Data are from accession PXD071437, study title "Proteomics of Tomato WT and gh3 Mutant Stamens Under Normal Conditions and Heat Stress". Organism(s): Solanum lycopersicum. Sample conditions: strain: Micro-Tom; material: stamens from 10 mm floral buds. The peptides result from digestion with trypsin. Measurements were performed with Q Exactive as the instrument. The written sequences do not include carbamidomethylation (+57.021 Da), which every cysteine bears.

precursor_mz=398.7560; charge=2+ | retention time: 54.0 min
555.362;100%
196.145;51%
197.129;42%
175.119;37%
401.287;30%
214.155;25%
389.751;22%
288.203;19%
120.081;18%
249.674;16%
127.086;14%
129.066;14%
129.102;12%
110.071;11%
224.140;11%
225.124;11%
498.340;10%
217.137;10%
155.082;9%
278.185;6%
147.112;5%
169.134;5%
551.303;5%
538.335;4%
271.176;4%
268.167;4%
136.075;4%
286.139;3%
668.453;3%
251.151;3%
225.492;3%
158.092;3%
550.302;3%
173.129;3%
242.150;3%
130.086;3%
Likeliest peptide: QIGPLLR
Estimated confidence: 50%
Also possible: QIGPLIR (50%)
Leucine and isoleucine cannot be told apart here.
Precursor neutral mass: 795.497 Da
Fragment annotation for the first candidate: 127.09 (int. GP-CO) | 155.08 (int. GP) | 158.09 (y1-NH3) | 175.12 (y1) | 214.16 (a2) | 224.14 (b2-H2O) | 225.12 (b2-NH3) | 242.15 (b2) | 249.67 (y4^2) | 268.17 (int. IGP) | 271.18 (a3) | 278.19 (y5^2) | 288.20 (y2) | 389.75 (parent-H2O^2) | 401.29 (y3) | 498.34 (y4) | 538.34 (y5-NH3) | 555.36 (y5) | 668.45 (y6)